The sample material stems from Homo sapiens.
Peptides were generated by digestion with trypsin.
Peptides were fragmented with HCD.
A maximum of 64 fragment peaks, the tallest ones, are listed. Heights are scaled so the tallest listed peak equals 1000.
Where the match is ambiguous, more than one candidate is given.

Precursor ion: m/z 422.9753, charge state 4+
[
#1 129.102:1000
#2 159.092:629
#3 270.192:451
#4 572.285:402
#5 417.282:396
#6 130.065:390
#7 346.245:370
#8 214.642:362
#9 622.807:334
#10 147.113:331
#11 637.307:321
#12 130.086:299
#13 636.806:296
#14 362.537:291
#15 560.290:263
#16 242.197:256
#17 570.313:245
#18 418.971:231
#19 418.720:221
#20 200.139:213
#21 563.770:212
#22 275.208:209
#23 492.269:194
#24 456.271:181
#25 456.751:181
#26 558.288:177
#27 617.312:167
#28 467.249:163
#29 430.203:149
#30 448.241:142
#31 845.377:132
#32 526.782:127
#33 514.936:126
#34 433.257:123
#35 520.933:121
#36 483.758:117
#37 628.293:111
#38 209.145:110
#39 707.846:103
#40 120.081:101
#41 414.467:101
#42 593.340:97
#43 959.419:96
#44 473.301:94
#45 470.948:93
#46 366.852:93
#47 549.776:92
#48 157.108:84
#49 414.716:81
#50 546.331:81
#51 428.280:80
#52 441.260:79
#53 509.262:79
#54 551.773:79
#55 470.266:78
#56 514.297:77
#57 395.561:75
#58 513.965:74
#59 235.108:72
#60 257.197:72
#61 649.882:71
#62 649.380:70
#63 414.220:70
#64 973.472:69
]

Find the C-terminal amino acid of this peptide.
Lysine [K].

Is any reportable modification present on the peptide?
Yes (carbamidomethylation on C8).

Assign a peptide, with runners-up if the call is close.
RIWNWRAC(+57.02)EAAKK
Probability correct: 0.99
Could also be: none in contention

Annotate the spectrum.
y1 147.113 | y2 275.208 | y3 346.245 | y4 417.282 | y4²⁺ 209.145 | y5 546.331 | y8²⁺ 467.249 | y9²⁺ 560.290 | y10²⁺ 617.312 | b2 270.192 | b3 456.271 | b4 570.313 | b6²⁺ 456.751 | b7²⁺ 492.269 | b8²⁺ 572.285 | b9²⁺ 636.806 | b11²⁺ 707.846 | y1-H2O 129.102 | y1-NH3 130.086 | y2-H2O 257.197 | y9-NH3²⁺ 551.773 | b6-NH3²⁺ 448.241 | b7-NH3²⁺ 483.758 | b8-NH3²⁺ 563.770 | b9-NH3²⁺ 628.293 | a2 242.197 | a3 428.280 | precursor-NH3⁴⁺ 418.720 | int. AK 200.139 | Imm-W 159.092 | precursor-NH3⁴⁺+i 418.971 | b9²⁺+i 637.307